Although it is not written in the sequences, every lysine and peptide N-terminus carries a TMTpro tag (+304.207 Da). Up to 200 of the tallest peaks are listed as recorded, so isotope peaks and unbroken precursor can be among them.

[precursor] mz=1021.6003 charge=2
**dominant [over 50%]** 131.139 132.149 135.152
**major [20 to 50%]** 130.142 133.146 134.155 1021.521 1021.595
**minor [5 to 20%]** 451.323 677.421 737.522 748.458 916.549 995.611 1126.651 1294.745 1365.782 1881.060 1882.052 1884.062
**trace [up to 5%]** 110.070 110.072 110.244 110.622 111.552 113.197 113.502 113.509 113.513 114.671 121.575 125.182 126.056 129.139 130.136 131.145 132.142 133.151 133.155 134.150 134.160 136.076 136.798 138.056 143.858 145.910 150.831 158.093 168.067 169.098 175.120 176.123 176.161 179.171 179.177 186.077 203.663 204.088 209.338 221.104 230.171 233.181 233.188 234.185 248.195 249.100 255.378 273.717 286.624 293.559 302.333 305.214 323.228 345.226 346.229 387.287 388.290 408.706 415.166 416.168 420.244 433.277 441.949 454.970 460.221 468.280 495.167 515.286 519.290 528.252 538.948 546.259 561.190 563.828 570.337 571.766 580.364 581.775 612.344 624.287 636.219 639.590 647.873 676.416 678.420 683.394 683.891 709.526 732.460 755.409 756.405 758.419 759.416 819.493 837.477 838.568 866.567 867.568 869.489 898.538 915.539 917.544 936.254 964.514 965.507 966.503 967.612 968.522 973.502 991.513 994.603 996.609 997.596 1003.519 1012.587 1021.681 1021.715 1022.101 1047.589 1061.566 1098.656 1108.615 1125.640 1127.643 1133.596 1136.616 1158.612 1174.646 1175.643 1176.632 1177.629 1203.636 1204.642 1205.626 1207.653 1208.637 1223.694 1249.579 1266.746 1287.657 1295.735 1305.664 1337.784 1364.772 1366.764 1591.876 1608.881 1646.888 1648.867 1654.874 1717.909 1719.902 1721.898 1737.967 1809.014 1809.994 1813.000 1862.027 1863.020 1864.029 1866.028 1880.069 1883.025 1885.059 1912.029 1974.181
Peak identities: [(451.323, "y1"), (580.364, "y2"), (677.421, "y3"), (748.458, "y4"), (819.493, "y5"), (916.549, "y6"), (1047.589, "y7"), (1176.632, "y8"), (737.522, "b1"), (866.567, "b2"), (995.611, "b3"), (1126.651, "b4"), (1223.694, "b5"), (1294.745, "b6"), (647.873, "b6++"), (1365.782, "b7"), (683.394, "b7++"), (1591.876, "b9"), (898.538, "y6-H2O"), (1158.612, "y8-H2O"), (1287.657, "y9-H2O"), (709.526, "a1"), (838.568, "a2"), (967.612, "a3"), (1098.656, "a4"), (1266.746, "a6"), (1337.784, "a7"), (1012.587, "prec-H2O++"), (1021.595, "prec++"), (169.098, "internal-PA"), (305.214, "cleaved tag"), (129.139, "reporter ion"), (130.136, "reporter ion"), (130.142, "reporter ion"), (131.139, "reporter ion"), (131.145, "reporter ion"), (132.142, "reporter ion"), (132.149, "reporter ion"), (133.146, "reporter ion"), (133.151, "reporter ion"), (133.155, "reporter ion"), (134.150, "reporter ion"), (134.155, "reporter ion"), (134.160, "reporter ion"), (135.152, "reporter ion"), (678.420, "y3 M+1"), (683.891, "b7++ M+1"), (867.568, "b2 M+1"), (917.544, "y6 M+1"), (996.609, "b3 M+1"), (1022.101, "prec++ M+1"), (1177.629, "y8 M+1")]
Peptide: KEEMPAAPEK
Reliability: firm
Modified residues: only the fixed ones | Formula: C72[13C]21H155N15[15N]6O26S | Error: +7.9 ppm | Cleavages seen: 9 of 9 | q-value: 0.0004 | From protein: Neurofilament heavy polypeptide (Nefh, P19246) | Location: 1011-1020 | Neutral mass: 2041.186 Da

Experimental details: In terms of species, the sample is from Mus musculus. Conditions of this sample: material: whole brain. The proteins were cleaved with trypsin. How were the spectra acquired? On Q Exactive HF-X, using HCD.